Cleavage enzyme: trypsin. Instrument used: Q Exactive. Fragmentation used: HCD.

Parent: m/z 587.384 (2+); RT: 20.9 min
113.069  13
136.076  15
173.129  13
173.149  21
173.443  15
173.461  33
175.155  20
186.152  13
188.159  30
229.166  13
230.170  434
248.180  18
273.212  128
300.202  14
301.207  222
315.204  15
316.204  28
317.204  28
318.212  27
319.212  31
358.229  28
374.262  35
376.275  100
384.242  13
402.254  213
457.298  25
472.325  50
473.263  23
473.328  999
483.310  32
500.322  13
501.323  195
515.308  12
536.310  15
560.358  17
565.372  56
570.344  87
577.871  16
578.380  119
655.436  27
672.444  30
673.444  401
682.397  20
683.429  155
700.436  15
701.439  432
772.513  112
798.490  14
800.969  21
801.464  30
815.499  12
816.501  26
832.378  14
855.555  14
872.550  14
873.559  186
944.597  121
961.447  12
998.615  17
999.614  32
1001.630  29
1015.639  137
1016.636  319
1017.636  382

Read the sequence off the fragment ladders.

The precursor at m/z 587.384 with charge 2+ has a neutral mass of 1172.753 Da.

y-ion ladder, read starting at the C-terminus, from H2O plus a proton (19.018):
y1 376.275: +357.257 = K(+229.16)
y2 473.328: +97.053 = P
y4 673.444: +200.116 = tentatively L/I + S, or T + V, order unknown
y5 772.513: +99.069 = V
y6 873.559: +101.046 = T
From the end of the y ladder to the whole peptide (MH+): 300.20 = A with the terminal +229.16

b series, read from the N-terminus, beginning at a proton (1.007):
b1 301.207: +300.200 = A with the terminal +229.16
b2 402.254: +101.047 = T
b3 501.323: +99.069 = V
b5 701.439: +200.116 = tentatively L/I + S, or T + V, order unknown
b6 798.490: +97.051 = P
Gap from the last b ion to MH+ - H2O: 357.26 = K(+229.16)

Partial sequence: (tmt)-ATV(200.116 Da)PK(tmt).

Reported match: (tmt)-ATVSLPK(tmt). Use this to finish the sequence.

200.116: SL, 200.116 by calculation
Peptide mass: 1172.753 Da (calculated).

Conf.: very likely
Ions assigned: {"y1": 376.28, "y2": 473.33, "y4": 673.44, "y5": 772.51, "y6": 873.56, "b1": 301.21, "b2": 402.25, "b3": 501.32, "b5": 701.44, "b6": 798.49, "y4-H2O": 655.44, "y6-H2O": 855.56, "b2-H2O": 384.24, "b3-H2O": 483.31, "b4-H2O": 570.34, "b5-H2O": 683.43, "a1": 273.21, "a2": 374.26, "precursor-H2O++": 578.38, "intact tag": 230.17}